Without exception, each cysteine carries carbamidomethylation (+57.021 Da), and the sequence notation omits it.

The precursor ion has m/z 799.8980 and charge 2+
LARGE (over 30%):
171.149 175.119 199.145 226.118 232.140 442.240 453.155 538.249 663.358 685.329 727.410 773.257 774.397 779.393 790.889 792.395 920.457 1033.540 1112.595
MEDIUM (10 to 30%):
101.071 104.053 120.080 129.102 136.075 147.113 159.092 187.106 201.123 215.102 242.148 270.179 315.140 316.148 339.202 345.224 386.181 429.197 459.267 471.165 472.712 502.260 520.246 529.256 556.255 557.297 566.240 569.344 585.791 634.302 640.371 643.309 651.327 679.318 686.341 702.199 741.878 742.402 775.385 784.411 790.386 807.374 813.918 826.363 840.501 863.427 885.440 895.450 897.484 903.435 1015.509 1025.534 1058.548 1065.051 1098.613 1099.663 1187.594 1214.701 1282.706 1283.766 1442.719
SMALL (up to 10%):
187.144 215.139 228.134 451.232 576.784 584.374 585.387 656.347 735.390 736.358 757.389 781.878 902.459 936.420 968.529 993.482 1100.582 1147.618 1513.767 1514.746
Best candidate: DVVDILGAEGFNIGR, carrying an aluminium ion in place of three protons (+23.958 Da) at an undetermined site (prob. 0.90)
Assigned peaks:
120.080,imm(F)
175.119,y1
187.106,a2
215.102,b2
232.140,y2
242.148,int LGA
345.224,y3
442.240,y4-NH3
453.155,b4
459.267,y4
566.240,b5
634.302,y12-H2O++
643.309,y12++
651.327,a6
663.358,y6
679.318,b6
774.397,y7-H2O
790.889,precursor-H2O++
792.395,y7
807.374,b8
863.427,y8
902.459,y9-H2O
903.435,y9-NH3
920.457,y9
936.420,b9
1033.540,y10

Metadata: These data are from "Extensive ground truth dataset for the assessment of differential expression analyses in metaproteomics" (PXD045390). The protease here was trypsin. Spectra were acquired by HCD fragmentation; the instrument was Orbitrap Exploris 480.